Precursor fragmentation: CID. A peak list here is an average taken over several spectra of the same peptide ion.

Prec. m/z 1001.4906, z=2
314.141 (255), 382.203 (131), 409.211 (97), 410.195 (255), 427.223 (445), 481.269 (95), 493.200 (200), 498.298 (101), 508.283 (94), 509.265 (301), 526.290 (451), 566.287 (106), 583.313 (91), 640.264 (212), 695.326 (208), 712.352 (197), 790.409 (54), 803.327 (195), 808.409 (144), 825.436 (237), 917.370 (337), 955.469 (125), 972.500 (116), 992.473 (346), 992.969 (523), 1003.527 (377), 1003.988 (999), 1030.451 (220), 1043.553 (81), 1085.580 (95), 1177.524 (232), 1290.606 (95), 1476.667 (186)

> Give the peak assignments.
{"y4": 493.200, "y5": 640.264, "y6": 803.327, "y7": 917.370, "y8": 1030.451, "y9": 1177.524, "y10": 1290.606, "y12": 1476.667, "b3": 314.141, "b4": 427.223, "b5": 526.290, "b6": 583.313, "b7": 712.352, "b8": 825.436, "b9": 972.500, "b10": 1085.580, "b4-H2O": 409.211, "b4-NH3": 410.195, "b5-H2O": 508.283, "b5-NH3": 509.265, "b6-NH3": 566.287, "b7-NH3": 695.326, "b8-NH3": 808.409, "b9-NH3": 955.469, "a5": 498.298, "precursor-H2O++": 992.473, "precursor-NH3++": 992.969}

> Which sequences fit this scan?
QNALVGELFLNYFC[+57.0215]EGK
How sure: almost certain

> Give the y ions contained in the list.
y4, y5, y6, y7, y8, y9, y10 and y12.

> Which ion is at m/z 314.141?
mz=314.141; ion=b3; description=the first 3 residues (QNA), charge 1+

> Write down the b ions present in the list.
b3, b4, b5, b6, b7, b8, b9 and b10.